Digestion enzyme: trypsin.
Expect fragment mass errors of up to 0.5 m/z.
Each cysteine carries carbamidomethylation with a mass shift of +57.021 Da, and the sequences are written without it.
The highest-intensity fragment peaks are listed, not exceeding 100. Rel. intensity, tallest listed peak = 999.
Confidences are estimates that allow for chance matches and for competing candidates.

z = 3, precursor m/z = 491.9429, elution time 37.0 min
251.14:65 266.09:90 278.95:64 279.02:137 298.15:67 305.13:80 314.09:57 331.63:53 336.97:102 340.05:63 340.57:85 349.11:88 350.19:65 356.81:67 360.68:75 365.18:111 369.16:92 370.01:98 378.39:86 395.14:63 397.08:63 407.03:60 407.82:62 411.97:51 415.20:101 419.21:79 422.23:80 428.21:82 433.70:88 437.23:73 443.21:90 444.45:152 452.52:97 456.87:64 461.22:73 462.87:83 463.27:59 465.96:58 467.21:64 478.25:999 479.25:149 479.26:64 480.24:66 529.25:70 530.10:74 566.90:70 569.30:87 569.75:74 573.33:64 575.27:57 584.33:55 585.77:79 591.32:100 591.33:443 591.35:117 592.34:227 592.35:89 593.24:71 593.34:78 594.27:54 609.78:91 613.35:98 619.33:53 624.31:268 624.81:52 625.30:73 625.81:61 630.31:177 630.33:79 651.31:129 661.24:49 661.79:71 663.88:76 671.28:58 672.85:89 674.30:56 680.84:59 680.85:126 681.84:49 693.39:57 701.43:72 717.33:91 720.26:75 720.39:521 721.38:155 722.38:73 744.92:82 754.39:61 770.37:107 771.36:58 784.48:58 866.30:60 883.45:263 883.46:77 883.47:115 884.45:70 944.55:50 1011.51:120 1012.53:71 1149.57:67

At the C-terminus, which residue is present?
Arginine, R.

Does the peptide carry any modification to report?
No.

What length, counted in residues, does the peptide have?
The peptide is 12 residues long.

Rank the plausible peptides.
- LLVHQEYLGVFR: 99%

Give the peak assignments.
y4 478.25, y6 754.39, y8 1011.51, y10(2+) 624.31, y11(2+) 680.85, b4 463.27, b6 720.39, b6(2+) 360.68, y2-NH3 305.13, y4-NH3 461.22, y5 or b5 591.32, y7 or b7 883.45, y4 iso1 479.25, b6 iso1 721.38, y8 iso1 1012.53

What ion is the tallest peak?
m/z 478.25 corresponds to y4, i.e. the last 4 residues (GVFR), charge 1+.

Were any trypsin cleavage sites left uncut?
There are none.